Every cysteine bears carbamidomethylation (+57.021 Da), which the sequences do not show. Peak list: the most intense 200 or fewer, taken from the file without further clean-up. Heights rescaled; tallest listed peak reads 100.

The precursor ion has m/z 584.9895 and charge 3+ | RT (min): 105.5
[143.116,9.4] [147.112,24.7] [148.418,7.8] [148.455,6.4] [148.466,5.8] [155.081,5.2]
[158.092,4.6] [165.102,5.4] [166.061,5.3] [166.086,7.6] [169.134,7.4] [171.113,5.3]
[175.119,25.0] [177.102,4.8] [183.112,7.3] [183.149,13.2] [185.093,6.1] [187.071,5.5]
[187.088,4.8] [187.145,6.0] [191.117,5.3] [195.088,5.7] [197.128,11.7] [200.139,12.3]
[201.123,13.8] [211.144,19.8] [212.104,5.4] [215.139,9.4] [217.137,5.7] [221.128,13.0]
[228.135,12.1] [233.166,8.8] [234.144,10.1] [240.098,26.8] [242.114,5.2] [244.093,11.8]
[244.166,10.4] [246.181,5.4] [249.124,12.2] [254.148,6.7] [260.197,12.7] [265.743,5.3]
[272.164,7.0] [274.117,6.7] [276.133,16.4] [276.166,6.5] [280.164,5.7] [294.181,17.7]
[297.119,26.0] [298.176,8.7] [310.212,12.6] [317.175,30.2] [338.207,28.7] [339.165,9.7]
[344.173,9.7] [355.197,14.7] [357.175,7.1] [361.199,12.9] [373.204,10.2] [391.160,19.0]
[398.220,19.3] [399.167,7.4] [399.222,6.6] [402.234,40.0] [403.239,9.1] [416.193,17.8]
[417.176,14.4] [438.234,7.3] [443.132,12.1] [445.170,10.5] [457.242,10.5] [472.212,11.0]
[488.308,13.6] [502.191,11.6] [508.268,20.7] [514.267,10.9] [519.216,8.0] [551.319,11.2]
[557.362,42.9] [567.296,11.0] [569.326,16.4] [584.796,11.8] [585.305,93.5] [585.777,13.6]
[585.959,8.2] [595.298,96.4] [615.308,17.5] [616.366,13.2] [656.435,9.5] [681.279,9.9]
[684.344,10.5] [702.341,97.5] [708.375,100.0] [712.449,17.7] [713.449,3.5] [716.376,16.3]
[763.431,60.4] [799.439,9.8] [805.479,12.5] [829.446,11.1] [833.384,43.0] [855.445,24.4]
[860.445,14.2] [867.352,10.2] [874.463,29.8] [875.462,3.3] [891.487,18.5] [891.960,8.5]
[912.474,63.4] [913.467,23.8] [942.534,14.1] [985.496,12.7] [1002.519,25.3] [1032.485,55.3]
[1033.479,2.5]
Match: LGTTLTFQQFQDILK
Match probability: 99%
Alternatives: none in contention
Modified residues: none
Molecular formula: C81H129N19O24
Precursor mass error: +0.5 ppm
Matched intensity: 15%
Bond coverage: 10 of 14
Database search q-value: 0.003
Labelled peaks:
763.431	y6
874.463	y7-17
1002.519	y8-17
147.112	y1
891.487	y7
569.326	b6-18
355.197	b4-18
488.308	y4
616.366	y5
260.197	y2
244.166	a3
373.204	b4
143.116	a2
272.164	b3
254.148	b3-18
187.145	y3^2+
171.113	b2
875.462	y7-17 M+1

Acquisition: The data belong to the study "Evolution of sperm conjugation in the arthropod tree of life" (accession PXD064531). The sample: organism: Cuerna striata; material: spermatostyles (pooled from several males); extract: SDS-PAGE gel slice, in-gel tryptic digest; fraction: gel slice 4. Proteins were cut into peptides with trypsin. Spectra from Orbitrap Fusion Lumos.